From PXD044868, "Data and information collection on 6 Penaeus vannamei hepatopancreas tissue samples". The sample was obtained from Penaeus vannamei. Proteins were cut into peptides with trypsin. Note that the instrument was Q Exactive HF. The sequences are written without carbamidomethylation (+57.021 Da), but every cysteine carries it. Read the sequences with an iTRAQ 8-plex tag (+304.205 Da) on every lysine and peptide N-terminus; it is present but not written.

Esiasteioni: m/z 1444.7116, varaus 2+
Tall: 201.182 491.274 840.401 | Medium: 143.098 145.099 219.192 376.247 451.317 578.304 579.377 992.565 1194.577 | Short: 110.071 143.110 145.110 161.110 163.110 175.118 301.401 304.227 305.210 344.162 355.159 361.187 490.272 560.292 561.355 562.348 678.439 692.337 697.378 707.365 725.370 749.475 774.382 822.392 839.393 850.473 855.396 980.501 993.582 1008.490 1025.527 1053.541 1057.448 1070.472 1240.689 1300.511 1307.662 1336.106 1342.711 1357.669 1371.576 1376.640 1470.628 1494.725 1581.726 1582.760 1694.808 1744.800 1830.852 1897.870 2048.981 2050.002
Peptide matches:
- ADSFDPAADLSHYSDGGEAVQK	very high
Chemical formula: C111[13C]14H190N32[15N]2O44; Calculated mass: 2887.4086 Da; Precursor neutral mass: 2887.409 Da
Peaks accounted for: {"y1": 451.317, "y2": 579.377, "y3": 678.439, "y4": 749.475, "y7": 992.565, "y10": 1357.669, "y11": 1494.725, "y17": 2048.981, "b1": 376.247, "b2": 491.274, "b3": 578.304, "b4": 725.370, "b5": 840.401, "b7": 1008.490, "b9": 1194.577, "b10": 1307.662, "b13": 1694.808, "b18²⁺": 1070.472, "y2-NH3": 562.348, "b3-H2O": 560.292, "b4-H2O": 707.365, "b5-H2O": 822.392, "b11-H2O": 1376.640, "a4": 697.378, "a7": 980.501, "internal-DPAA": 355.159, "immonium H": 110.071, "intact tag": 305.210}